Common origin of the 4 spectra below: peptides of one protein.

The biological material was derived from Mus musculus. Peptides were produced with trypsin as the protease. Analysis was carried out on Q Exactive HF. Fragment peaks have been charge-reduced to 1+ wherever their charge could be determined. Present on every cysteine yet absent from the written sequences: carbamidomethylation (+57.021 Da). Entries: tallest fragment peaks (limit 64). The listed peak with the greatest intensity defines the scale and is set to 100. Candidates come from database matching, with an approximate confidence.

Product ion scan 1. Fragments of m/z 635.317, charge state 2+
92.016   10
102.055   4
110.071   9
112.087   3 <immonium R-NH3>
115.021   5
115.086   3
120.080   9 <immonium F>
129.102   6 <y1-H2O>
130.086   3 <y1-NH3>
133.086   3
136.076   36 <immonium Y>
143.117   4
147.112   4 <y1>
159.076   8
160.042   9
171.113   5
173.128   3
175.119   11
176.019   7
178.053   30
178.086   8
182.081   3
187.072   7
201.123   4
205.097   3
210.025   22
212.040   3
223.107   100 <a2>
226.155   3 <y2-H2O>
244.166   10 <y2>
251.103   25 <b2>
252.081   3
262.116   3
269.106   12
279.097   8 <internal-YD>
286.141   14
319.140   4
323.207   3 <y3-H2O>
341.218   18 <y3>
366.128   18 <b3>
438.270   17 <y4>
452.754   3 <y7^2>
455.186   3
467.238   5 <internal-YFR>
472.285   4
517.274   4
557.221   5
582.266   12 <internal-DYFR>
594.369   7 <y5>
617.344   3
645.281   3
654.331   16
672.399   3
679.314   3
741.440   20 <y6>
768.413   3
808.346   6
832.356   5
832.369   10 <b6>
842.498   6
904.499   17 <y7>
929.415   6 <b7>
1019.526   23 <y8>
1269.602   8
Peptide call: SYDYFRPPPK
Conf.: firm
Close rivals: none

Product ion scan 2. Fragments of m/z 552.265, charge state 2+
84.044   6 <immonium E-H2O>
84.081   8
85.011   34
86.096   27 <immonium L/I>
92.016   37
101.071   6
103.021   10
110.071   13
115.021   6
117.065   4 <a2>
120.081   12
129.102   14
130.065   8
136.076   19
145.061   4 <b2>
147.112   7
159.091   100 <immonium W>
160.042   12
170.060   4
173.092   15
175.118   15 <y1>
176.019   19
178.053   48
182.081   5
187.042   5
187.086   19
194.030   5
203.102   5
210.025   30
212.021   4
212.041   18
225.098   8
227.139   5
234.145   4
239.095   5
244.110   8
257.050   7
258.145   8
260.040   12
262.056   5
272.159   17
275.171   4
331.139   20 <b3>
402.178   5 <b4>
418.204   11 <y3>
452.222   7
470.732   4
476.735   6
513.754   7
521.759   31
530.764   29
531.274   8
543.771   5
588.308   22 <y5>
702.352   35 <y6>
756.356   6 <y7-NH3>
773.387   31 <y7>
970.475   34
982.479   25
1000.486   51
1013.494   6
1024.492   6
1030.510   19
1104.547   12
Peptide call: SGWANGINER
Conf.: firm
Close rivals: none

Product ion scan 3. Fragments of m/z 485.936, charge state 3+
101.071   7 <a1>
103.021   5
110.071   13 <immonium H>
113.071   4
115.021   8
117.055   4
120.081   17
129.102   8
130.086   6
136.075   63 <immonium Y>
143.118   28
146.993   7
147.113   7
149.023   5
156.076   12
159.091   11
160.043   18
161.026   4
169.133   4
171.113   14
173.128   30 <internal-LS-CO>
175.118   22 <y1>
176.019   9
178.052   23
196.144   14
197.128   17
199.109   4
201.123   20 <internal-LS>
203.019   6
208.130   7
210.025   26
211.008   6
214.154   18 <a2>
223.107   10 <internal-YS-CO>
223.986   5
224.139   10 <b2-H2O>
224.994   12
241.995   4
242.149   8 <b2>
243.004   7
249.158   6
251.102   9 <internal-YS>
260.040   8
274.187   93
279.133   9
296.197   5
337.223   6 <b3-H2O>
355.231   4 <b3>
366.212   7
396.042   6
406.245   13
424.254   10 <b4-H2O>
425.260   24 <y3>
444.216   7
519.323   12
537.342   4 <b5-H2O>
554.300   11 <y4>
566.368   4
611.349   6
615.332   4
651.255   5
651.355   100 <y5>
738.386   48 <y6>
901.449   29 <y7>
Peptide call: QLLSIYSPEHIR
Conf.: firm
Close rivals: none

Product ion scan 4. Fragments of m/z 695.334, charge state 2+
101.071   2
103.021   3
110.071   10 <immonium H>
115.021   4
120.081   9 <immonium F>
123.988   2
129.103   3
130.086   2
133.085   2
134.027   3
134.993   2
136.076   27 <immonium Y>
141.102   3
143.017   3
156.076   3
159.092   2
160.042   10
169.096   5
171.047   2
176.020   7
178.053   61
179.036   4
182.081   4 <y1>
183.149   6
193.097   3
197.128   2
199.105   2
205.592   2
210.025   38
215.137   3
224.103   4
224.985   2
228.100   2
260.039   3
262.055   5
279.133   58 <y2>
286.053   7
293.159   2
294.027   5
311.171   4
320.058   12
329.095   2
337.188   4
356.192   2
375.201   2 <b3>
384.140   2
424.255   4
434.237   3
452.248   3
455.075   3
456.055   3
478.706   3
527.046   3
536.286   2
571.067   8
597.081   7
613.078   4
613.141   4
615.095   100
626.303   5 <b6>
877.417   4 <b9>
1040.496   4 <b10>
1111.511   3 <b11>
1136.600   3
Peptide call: NFIHGGPPGYAPY
Conf.: firm
Close rivals: none

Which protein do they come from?
Unconventional myosin-VIIa (Myo7a, P97479).